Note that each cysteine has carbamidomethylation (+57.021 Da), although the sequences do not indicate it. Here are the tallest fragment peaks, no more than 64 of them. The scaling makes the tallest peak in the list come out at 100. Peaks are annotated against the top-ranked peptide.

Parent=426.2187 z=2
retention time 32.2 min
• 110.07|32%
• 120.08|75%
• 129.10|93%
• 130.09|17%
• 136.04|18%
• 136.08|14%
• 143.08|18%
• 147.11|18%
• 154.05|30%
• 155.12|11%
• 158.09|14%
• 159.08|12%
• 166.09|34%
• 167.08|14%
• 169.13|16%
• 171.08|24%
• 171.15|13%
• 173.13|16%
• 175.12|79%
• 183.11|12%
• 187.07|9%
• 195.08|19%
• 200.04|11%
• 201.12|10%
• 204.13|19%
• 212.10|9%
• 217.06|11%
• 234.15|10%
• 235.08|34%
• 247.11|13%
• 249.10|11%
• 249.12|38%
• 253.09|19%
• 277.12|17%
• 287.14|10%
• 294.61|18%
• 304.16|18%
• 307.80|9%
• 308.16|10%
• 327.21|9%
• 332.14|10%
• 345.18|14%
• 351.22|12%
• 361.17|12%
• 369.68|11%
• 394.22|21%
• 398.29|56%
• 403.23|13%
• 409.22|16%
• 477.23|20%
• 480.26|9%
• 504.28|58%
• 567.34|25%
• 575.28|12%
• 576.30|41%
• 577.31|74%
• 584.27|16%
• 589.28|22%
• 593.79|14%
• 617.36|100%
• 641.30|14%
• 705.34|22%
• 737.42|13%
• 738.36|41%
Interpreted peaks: y1 = 175.12 | y2 = 304.16 | y3 = 403.23 | y4 = 504.28 | y5 = 617.36 | b2 = 235.08 | y1-NH3 = 158.09 | y2-NH3 = 287.14 | b2-CH4SO = 171.08 | b2-H2O = 217.06 | precursor-CH4SO^2+ = 394.22
Assignment: SM(+15.99)ITVER (high)
Mods: oxidation on M2
Monoisotopic mass: 850.4219 Da
Intensity explained: 25%
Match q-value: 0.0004
Protein's organism: Mycobacterium tuberculosis
Stretches of unproven order: S1-M2

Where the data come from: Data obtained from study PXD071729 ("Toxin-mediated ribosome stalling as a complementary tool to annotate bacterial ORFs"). This one is from Mycobacterium tuberculosis H37Rv. The peptides come from proteins digested with trypsin. Source instrument: Orbitrap Eclipse.